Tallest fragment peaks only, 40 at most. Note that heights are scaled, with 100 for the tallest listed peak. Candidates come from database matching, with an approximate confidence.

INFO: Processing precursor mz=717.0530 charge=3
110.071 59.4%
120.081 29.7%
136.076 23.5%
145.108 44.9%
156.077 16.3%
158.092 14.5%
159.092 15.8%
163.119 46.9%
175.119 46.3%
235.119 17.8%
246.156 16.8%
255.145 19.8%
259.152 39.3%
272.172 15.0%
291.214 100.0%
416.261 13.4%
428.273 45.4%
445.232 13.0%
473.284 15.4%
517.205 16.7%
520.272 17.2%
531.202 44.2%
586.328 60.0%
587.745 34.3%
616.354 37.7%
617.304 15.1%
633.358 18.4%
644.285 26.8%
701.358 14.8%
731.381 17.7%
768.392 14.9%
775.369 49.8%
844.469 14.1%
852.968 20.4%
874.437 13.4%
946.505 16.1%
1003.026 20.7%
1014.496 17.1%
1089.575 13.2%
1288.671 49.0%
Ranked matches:
#1 (+144.10)-NWPSRPYLFLDSTHK(+144.10) (0.99)
Error: +0.5 ppm
Intensity explained: 47%
Cleavages seen: 7 of 14
Taxon: Mus musculus
Marked peaks: 291.214: y(1), 110.071: immonium H, 1288.671: b(9)-NH3, 428.273: y(2), 145.108: cleaved tag, 259.152: b(1), 616.354: y(4), 120.081: immonium F, 136.076: immonium Y, 852.968: y(13)²⁺, 731.381: y(5), 159.092: immonium W, 768.392: b(5)-NH3, 844.469: y(6), 445.232: b(2)

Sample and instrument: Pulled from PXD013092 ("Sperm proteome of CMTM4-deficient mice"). Organism(s): Mus musculus. Sample conditions: material: sperm; itraq mix: Cmtm4 knockout and wild type. The enzyme used for digestion was trypsin. Instrument used: Q Exactive.